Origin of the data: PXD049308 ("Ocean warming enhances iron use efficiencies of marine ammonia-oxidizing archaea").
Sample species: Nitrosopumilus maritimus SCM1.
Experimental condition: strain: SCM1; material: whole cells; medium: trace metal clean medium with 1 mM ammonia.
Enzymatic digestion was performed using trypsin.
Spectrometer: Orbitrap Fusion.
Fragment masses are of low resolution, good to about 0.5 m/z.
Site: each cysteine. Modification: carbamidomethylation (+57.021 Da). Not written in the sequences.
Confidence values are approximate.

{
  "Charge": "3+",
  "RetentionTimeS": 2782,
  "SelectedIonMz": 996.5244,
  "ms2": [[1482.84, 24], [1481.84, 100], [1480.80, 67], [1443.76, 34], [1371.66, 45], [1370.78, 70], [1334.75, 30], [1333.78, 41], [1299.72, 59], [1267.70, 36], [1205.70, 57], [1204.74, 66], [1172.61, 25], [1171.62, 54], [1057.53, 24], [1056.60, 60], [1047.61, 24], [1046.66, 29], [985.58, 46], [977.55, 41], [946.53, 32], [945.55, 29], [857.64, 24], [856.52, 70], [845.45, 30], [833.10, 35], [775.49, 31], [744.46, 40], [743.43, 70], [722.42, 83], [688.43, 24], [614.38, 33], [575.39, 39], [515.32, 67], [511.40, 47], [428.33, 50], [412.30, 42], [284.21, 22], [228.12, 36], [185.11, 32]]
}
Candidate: FKNPNPQTLSYTLIAQDAEIEVSPGVR (probable, 90%)
Molecular formula: C133H211N35O43 | Monoisotopic mass: 2986.5400 Da | Matched intensity: 43% | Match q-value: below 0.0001 | Source protein: Copper-containing nitrite reductase (Nmar_1354, A9A2L1) | Location: 44-70 | Species: Nitrosopumilus maritimus
Fragment ions:
428.33  y4+
515.32  y5+
614.38  y6+
743.43  y7+
744.46  y7+ isotope
845.45  b15++
856.52  y8+
857.64  y8+ isotope
985.58  y9+
1056.60  y10+
1057.53  y10+ isotope
1171.62  y11+
1172.61  y11+ isotope
1299.72  y12+
1370.78  y13+
1371.66  y13+ isotope